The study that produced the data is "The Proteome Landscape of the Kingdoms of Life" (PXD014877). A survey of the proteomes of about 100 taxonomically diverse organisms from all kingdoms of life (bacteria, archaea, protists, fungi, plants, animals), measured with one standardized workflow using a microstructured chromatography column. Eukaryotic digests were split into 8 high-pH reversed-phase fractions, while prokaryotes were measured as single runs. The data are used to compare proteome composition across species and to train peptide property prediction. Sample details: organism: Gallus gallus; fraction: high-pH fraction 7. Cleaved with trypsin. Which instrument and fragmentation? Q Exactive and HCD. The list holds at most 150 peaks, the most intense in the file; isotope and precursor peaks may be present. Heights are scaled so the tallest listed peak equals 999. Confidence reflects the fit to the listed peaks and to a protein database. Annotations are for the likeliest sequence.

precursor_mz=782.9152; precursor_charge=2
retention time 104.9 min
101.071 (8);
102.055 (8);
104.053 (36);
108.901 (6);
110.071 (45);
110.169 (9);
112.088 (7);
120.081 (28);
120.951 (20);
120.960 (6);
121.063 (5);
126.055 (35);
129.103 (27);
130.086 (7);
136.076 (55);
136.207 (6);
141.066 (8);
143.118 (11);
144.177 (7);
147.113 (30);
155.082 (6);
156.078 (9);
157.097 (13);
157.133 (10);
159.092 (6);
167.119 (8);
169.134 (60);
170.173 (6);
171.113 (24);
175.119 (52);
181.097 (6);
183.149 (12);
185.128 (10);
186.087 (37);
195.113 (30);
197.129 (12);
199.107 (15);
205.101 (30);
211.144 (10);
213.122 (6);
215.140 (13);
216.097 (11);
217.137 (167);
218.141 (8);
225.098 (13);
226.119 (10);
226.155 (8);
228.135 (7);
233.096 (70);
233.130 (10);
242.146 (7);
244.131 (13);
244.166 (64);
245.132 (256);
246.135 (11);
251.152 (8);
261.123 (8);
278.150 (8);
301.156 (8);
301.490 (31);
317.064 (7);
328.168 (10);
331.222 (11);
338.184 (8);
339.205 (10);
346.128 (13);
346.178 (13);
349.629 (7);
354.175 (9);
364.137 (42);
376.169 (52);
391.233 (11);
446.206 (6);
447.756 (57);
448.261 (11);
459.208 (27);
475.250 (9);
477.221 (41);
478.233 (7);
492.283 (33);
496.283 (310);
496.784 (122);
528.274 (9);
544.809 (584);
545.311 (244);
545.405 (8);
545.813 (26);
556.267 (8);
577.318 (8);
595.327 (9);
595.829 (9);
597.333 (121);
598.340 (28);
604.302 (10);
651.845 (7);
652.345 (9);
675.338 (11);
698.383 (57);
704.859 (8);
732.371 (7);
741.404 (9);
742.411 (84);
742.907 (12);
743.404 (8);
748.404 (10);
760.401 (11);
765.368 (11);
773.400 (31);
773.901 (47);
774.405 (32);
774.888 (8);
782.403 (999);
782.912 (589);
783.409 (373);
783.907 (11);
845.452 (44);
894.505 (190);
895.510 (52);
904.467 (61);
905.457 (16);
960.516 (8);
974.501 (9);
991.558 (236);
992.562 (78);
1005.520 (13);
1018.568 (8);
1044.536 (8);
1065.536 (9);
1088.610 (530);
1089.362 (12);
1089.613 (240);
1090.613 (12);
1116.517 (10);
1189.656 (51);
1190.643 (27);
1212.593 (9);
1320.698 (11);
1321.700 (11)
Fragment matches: 147.113 (y1 +K), 244.166 (y2 +P), 597.333 (y5 +PQQ), 698.383 (y6 +T), 894.505 (y8 +PV), 447.756 (y8^2), 991.558 (y9 +P), 496.283 (y9^2), 1088.610 (y10 +P), 544.809 (y10^2), 1189.656 (y11 +T), 595.327 (y11^2), 1320.698 (y12 +M), 245.132 (b2 +IM), 376.169 (b3 +M), 477.221 (b4 +T), 129.103 (y1-H2O), 130.086 (y1-NH3), 226.155 (y2-H2O), 651.845 (y12-H2O^2), 652.345 (y12-NH3^2), 459.208 (b4-H2O), 556.267 (b5-H2O), 217.137 (a2), 782.912 (precursor^2), 167.119 (int. PP-CO), 169.134 (int. PV-CO), 171.113 (int. TP-CO), 181.097 (int. TP-H2O), 195.113 (int. PP), 197.129 (int. PV), 199.107 (int. TP), 205.101 (int. MT-CO), 226.119 (int. PQ), 233.096 (int. MT), 346.128 (int. MMT-H2O), 354.175 (int. PQQ), 364.137 (int. MMT), 391.233 (int. PPPV), 492.283 (int. PPPVT), 101.071 (Imm-Q), 104.053 (Imm-M), 218.141 (a2 13C), 246.135 (b2 13C), 448.261 (y8^2 13C), 496.784 (y9^2 13C), 545.311 (y10^2 13C), 545.813 (y10^2 13C2), 595.829 (y11^2 13C), 598.340 (y5 13C), 783.409 (precursor^2 13C), 783.907 (precursor^2 13C2), 895.510 (y8 13C), 992.562 (y9 13C), 1089.613 (y10 13C), 1090.613 (y10 13C2), 1321.700 (y12 13C)
Candidate: IMMTPPPVTPQQPK, 98%
Mods: none | Monoisotopic mass: 1563.8153 Da | Error: +0.3 ppm | Intensity explained: 70% | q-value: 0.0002 | Protein: RNA-binding protein 33 (RBM33, A0A8V1A2D8) | Location: 411-424 | Stretches of unproven order: I1-M2, P7-V8, P10-Q12